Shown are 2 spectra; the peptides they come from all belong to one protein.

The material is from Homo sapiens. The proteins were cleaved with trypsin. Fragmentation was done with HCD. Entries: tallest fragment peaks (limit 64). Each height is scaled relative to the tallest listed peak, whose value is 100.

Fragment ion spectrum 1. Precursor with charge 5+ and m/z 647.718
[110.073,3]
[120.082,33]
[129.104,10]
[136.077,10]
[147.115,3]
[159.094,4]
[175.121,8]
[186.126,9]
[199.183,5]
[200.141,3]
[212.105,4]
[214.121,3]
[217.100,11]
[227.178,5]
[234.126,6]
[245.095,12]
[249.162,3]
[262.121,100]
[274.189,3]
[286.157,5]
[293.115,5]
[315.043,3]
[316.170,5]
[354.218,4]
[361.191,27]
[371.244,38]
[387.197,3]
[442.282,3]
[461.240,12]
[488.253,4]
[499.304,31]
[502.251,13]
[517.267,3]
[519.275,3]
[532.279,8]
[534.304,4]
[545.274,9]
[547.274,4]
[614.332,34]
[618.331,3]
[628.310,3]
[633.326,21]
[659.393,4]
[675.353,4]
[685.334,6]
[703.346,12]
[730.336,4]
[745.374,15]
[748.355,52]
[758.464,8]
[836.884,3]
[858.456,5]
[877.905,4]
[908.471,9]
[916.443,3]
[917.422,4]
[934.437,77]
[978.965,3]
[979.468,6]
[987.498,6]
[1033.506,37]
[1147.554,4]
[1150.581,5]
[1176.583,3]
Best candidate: RETTGTGPNVYHENDTIAKYEIMDGAPVR
Estimated confidence: 99%
Peak annotations:
ion	m/z
Imm-H	110.073
Imm-Y	136.077
y1	175.121
y3^2	186.126
internal-AK	200.141
internal-PN	212.105
internal-NV	214.121
y2	274.189
b2	286.157
internal-YE	293.115
y3-NH3	354.218
y3	371.244
b3	387.197
y4	442.282
b4	488.253
y5	499.304
b5	545.274
y6	614.332
b6-H2O	628.310
y12^2	675.353
b7-H2O	685.334
b7	703.346
y7	745.374
y8	858.456
b16-H2O^2	877.905
y25^3	916.443
b17-H2O^2	934.437
b18^2	978.965
b18^2 isotope	979.468
y9	987.498
y10	1150.581
b11	1176.583

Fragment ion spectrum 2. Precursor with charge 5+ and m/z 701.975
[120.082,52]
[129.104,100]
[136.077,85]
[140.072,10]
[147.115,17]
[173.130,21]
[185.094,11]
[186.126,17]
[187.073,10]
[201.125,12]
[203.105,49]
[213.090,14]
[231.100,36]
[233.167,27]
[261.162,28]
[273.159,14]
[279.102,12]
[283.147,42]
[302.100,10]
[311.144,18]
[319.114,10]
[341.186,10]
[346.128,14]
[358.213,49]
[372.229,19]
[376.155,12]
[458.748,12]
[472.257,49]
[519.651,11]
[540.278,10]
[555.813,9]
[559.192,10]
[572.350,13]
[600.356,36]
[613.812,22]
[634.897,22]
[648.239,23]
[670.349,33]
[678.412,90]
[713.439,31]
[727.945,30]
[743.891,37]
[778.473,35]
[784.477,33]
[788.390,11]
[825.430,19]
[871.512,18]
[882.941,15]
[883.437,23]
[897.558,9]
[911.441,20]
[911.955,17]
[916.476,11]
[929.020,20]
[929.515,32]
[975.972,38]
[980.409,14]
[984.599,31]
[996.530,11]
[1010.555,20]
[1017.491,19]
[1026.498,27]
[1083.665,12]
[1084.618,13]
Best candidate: TEDGKKEKYFLFYDGETVSGKVSLALKNPNK
Estimated confidence: 99%
Peak annotations:
ion	m/z
Imm-F	120.082
y1-H2O	129.104
Imm-Y	136.077
y1	147.115
internal-TV-CO	173.130
internal-GK	186.126
internal-GE	187.073
internal-TV	201.125
a2	203.105
b2-H2O	213.090
b2	231.100
y2	261.162
internal-SGK	273.159
internal-YD	279.102
internal-YF-CO	283.147
internal-EDG	302.100
internal-YF	311.144
y3-NH3	341.186
b3	346.128
y3	358.213
internal-VSGK	372.229
b8^2	458.748
y4	472.257
b9^2	540.278
y5	600.356
b10^2	613.812
y12^2	634.897
b11^2	670.349
y13^2	678.412
y6	713.439
y14^2	727.945
b12^2	743.891
y15^2	778.473
y7	784.477
b7	788.390
b13^2	825.430
y17^2	871.512
b14^2	882.941
b14^2 isotope	883.437
y8	897.558
b15^2	911.441
b8	916.476
y18^2	929.020
y18^2 isotope	929.515
b16^2	975.972
y9	984.599
y19^2	1010.555
b17-H2O^2	1017.491
b17^2	1026.498
y10	1083.665

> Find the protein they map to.
Vacuolar protein sorting-associated protein 26B (VPS26B, Q4G0F5).

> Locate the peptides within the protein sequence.
TEDGKKEKYFLFYDGETVSGKVSLALKNPNK (29-59), RETTGTGPNVYHENDTIAKYEIMDGAPVR (212-240).

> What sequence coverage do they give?
Of 336 residues, they cover 60 (18%).